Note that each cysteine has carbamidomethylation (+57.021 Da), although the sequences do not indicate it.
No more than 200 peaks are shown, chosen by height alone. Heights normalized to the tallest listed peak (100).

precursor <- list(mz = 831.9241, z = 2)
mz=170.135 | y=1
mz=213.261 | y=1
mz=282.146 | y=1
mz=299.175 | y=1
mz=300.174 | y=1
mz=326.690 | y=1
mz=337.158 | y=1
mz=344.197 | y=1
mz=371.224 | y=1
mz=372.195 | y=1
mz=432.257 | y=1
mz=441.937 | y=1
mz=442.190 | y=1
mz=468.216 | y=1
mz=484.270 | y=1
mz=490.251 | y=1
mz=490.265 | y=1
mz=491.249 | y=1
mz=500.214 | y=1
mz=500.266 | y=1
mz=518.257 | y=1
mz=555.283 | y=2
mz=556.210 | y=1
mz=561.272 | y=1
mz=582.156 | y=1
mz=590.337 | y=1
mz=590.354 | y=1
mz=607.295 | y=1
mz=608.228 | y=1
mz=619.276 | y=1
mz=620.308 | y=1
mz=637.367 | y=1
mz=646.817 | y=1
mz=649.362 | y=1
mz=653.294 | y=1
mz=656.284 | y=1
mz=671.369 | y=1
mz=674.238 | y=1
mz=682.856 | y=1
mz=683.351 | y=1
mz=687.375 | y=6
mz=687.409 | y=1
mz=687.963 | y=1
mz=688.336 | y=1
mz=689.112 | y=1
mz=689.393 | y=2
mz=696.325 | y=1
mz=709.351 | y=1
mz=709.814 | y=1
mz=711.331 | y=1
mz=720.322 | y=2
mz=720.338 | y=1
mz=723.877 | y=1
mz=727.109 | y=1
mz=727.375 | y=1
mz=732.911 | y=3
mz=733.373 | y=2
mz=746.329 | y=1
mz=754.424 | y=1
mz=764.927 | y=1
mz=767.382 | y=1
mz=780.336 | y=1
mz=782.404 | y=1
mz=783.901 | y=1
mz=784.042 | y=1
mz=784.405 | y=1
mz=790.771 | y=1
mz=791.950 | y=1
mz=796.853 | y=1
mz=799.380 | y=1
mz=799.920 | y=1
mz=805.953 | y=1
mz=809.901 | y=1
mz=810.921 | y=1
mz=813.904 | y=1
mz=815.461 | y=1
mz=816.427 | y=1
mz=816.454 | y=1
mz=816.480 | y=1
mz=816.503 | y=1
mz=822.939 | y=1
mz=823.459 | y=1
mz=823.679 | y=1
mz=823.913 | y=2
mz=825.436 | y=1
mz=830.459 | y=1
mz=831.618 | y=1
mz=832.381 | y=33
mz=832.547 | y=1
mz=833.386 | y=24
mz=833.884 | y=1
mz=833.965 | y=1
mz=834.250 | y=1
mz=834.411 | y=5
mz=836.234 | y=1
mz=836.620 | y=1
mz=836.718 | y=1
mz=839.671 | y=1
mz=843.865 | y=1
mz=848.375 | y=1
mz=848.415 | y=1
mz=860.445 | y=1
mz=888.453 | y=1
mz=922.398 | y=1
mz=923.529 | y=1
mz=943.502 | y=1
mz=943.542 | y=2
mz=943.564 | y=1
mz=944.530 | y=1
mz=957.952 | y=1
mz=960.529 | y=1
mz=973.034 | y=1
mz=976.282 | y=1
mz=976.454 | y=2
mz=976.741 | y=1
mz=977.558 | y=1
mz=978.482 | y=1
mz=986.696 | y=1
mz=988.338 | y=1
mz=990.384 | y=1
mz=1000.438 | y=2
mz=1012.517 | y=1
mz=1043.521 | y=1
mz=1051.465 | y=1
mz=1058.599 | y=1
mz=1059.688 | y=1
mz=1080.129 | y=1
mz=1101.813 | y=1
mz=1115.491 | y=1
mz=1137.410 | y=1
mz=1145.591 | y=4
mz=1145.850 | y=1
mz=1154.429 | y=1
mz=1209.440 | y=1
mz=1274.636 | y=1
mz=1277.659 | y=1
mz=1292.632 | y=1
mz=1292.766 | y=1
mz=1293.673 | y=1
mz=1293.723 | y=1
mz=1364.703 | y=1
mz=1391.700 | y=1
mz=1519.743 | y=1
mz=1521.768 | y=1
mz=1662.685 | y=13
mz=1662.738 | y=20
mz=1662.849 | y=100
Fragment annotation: {"432.257": "y4+", "687.375": "y7+", "815.461": "y8+", "943.542": "y9+", "1145.591": "y11+", "518.257": "b5+", "720.322": "b7+", "848.375": "b8+", "976.454": "b9+", "688.336": "b14++", "1274.636": "y12-H2O+", "723.877": "y14-H2O++", "282.146": "b3-H2O+", "607.295": "b12-H2O++", "490.265": "a5+", "1662.849": "p+"}
Assignment: PTTAFSDQKPGTSGLR 60%

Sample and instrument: Digestion enzyme: trypsin. Measured on autoflex (CID).